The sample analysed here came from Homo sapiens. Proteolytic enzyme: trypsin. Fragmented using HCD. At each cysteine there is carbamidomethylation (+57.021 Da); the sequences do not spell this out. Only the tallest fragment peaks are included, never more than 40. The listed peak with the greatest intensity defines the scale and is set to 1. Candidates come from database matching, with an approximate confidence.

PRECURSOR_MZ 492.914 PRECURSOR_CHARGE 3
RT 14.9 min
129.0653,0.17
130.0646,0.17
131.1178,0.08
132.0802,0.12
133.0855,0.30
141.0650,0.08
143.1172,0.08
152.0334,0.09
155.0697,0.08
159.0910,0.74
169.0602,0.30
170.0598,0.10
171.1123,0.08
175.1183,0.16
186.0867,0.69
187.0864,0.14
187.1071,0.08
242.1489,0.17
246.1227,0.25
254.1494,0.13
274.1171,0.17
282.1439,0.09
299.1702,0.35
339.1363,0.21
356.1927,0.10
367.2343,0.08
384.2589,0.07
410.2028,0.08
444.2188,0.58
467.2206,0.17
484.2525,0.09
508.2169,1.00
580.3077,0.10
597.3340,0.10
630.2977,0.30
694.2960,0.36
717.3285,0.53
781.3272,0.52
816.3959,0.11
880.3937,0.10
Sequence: GQLQGLVSWGM[Oxidation]ER [confident]
Mods: oxidation on M11
Elemental formula: C63H101N19O20S
Calculated mass: 1475.7191 Da
Share of listed intensity explained: 81%
Source protein: Kallikrein-14 (KLK14, Q9P0G3)
Residues: 228-240
Taxon: Homo sapiens
Neutral mass: 1475.720 Da
Matched peaks:
- internal-GL-28, 143.12
- W immonium, 159.09
- b2-17, 169.06
- internal-GL, 171.11
- y1, 175.12
- b2, 186.09
- internal-VS, 187.11
- internal-QL, 242.15
- internal-SW-28, 246.12
- internal-SW, 274.12
- b3-17, 282.14
- b3, 299.17
- y5-17^2, 339.14
- b4-17, 410.20
- y4-64, 444.22
- b5-17, 467.22
- b5, 484.25
- y4, 508.22
- b6-17, 580.31
- b6, 597.33
- y5-64, 630.30
- y5, 694.30
- y6-64, 717.33
- y6, 781.33
- y7-64, 816.40
- y7, 880.39